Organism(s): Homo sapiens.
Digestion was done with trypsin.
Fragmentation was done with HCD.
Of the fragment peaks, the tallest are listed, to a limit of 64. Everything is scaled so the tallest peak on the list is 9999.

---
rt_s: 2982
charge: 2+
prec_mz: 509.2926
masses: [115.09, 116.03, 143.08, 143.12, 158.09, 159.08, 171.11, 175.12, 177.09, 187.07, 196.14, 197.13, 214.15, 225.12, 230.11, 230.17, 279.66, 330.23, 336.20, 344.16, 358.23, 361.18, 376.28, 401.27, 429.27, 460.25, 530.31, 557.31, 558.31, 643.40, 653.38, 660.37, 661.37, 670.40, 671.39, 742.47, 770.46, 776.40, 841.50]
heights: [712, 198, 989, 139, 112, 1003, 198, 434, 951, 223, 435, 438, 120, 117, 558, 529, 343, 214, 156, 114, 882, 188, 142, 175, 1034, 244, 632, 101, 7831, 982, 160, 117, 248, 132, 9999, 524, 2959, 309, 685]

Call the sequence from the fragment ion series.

For precursor m/z 509.2926 and charge 2+: neutral mass 1016.571 Da.

b ions in order from the N-terminus, measured from a proton (1.007):
b1 358.23: +357.22 = Q with the terminal +229.16
b2 429.27: +71.04 = A
b3 558.31: +129.04 = E
b4 671.39: +113.08 = L/I
b5 770.46: +99.07 = V
b6 841.50: +71.04 = A
MH+ - H2O - last b ion: 158.07 = a gap that may be A + S, or G + T (this step gives no order)

Together the steps give [+229.1629]-QAELVA<gap 158.07>, with each open stretch written as its mass. Any L could be I.

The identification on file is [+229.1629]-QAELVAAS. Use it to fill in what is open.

158.07 = AS (calculated 158.069)
Calculated mass 1016.571 Da; observed 1016.571 Da.

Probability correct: 0.99
Ion assignments:
671.39	b4
558.31	b3
770.46	b5
429.27	b2
159.08	y2-H2O
143.08	int. AA
643.40	a4
177.09	y2
358.23	b1
115.09	int. AA-CO
841.50	b6
530.31	a3
230.11	y3-H2O
230.17	tag ion
742.47	a5
330.23	a1
171.11	int. VA
401.27	a2
653.38	b4-H2O
143.12	int. VA-CO